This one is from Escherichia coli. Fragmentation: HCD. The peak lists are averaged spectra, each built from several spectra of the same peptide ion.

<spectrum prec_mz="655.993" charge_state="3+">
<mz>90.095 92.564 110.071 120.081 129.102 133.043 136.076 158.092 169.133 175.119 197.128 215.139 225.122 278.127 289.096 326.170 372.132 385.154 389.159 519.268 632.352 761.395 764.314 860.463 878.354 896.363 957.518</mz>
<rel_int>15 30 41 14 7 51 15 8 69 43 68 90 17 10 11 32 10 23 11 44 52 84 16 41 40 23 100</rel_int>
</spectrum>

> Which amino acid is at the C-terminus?
Arginine (R).

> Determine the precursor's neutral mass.
Using (m/z − 1.00728) × 3, the mass is 1964.957 Da.

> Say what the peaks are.
  175.12 y1
  278.13 y2
  519.27 y4
  632.35 y5
  761.40 y6
  860.46 y7
  957.52 y8
  896.36 b7
  158.09 y1-NH3
  389.16 y3-NH3
  225.12 b2-H2O
  385.15 b3-H2O
  764.31 b6-H2O
  878.35 b7-H2O
  215.14 a2
  169.13 internal PV-CO
  197.13 internal PV
  289.10 internal C(+57.02)Q
  326.17 internal PVE
  110.07 Imm-H
  133.04 Imm-C(cam)

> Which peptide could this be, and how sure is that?
* ELC(+57.02)QNHNIPVELIQCR 99%

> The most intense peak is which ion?
The ion y8 accounts for m/z 957.518: the last 8 residues (PVELIQCR), charge 1+.

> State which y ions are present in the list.
y1, y2, y4, y5, y6, y7 and y8.

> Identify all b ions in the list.
b7.